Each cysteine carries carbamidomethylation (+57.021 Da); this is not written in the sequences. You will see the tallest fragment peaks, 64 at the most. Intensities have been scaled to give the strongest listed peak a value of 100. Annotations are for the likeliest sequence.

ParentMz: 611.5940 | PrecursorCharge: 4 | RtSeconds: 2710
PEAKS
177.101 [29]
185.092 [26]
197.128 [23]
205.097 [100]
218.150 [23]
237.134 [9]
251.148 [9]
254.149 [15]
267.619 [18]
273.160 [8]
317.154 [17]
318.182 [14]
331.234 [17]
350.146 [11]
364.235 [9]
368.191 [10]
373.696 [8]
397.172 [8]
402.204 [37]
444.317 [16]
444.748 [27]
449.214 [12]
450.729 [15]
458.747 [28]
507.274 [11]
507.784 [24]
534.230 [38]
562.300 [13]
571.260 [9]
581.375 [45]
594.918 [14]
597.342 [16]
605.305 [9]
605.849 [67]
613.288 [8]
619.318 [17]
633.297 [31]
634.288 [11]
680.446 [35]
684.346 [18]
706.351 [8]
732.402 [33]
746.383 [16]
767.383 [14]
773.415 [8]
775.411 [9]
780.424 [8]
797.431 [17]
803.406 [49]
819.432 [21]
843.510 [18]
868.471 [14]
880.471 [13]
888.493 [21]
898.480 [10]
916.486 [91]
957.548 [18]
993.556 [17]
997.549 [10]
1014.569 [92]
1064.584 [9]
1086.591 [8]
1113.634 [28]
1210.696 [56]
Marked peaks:
218.15	y2+
331.23	y3+
444.32	y4+
581.38	y5+
680.45	y6+
843.51	y7+
957.55	y8+
1014.57	y9+
507.78	y9++
1113.63	y10+
1210.70	y11+
605.85	y11++
205.10	b2+
318.18	b3+
997.55	y9-NH3+
597.34	y11-NH3++
177.10	a2+
185.09	int PS
197.13	int PV
237.13	int HV
251.15	int HL
254.15	int PVG
350.15	int PDH
364.24	int HLL
368.19	int PVGN
397.17	int PSPD
449.21	int PDHV
534.23	int PSPDH
562.30	int PDHVL
619.32	int PDHVLG
633.30	int PSPDHV
Ranking:
  FGLPSPDHVLGLPVGNYVHLLAK | high
Mods: none; Molecular formula: C116H179N29O29; Calculated monoisotopic mass: 2442.3424 Da; Intensity explained: 58%; Cleavages seen: 12 of 22; Precursor neutral mass: 2442.347 Da

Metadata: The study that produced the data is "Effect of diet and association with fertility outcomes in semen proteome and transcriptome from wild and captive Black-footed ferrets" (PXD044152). The sample under study is from Mustela nigripes. The proteins underwent trypsin digestion.